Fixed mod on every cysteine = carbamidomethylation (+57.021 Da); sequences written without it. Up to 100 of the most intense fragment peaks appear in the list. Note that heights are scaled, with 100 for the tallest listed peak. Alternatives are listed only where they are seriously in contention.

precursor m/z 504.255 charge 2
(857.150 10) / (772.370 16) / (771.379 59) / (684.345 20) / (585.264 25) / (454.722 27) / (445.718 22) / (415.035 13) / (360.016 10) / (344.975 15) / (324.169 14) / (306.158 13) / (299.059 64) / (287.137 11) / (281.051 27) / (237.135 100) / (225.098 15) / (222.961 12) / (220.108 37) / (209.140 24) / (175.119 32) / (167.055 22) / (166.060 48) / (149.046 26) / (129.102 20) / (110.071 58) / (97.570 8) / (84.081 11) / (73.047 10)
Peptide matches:
1. VHSVGHSER, almost certain
Mods: none
Formula: C41H66N16O14
Calculated mass: 1006.4944 Da
Explained intensity: 51%
Cleavages seen: 4 of 8
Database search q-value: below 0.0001
Species: Streptococcus pneumoniae
Measured neutral mass: 1006.495 Da
Order not fixed by the main ion series: V4-E8
Explained peaks:
- y1, 175.119
- y6, 684.345
- y7, 771.379
- y8^2, 454.722
- b2, 237.135
- b3, 324.169
- y2-17, 287.137
- y8-18^2, 445.718
- b3-18, 306.158
- a2, 209.140
- internal-HS, 225.098
- immonium H, 110.071

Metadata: Species in the dataset: Streptococcus pneumoniae TIGR4 and Streptococcus pneumoniae D39. Digest: trypsin. The instrument in this experiment was Q Exactive HF.